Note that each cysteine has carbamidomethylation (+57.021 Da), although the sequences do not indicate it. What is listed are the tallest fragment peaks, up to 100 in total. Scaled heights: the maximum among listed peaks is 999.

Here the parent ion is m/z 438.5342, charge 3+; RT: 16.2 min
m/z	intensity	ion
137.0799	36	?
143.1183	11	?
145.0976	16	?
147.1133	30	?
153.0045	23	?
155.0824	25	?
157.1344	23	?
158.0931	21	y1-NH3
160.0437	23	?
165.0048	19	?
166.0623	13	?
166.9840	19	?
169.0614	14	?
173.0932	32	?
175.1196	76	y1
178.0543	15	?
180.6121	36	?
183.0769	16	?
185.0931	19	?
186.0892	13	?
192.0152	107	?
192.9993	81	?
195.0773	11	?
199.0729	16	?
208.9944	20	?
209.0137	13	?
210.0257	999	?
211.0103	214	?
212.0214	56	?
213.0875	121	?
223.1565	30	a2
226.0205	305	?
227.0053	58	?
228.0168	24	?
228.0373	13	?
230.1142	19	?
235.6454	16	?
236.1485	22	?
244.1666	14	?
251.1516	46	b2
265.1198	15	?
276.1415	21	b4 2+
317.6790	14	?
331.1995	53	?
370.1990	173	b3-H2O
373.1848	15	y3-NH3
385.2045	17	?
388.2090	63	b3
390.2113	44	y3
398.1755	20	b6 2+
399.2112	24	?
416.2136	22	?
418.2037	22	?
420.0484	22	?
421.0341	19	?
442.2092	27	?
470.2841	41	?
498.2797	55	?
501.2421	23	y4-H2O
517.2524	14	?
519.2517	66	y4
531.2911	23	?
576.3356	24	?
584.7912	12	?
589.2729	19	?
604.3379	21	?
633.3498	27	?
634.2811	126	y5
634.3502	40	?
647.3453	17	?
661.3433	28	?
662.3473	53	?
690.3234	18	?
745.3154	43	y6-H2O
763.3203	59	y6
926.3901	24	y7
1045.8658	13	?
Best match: HIHYEDENTR
Confidence: 99%
Modifications: none
Elemental formula: C55H80N18O20
Monoisotopic mass: 1312.5796 Da
Explained intensity: 21%
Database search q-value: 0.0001
Protein match: Terpene cyclase/mutase family member (CHLRE_01g011100v5, A0A2K3E5J2)
Organism: Chlamydomonas reinhardtii
Neutral mass: 1312.581 Da
Residues whose order the peaks leave open: H1-I2, N8-T9

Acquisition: Sample species: Chlamydomonas reinhardtii. Mildly lysed cells crosslinked with DMTMM, thylakoids purified and separated by BN-PAGE; LHL4 bands excised, re-crosslinked, in-gel digested; 180 min LC gradient, Orbitrap Exploris 480, stepped HCD, charge 3-8. The peptides come from proteins digested with trypsin. Measured on Orbitrap Exploris 480.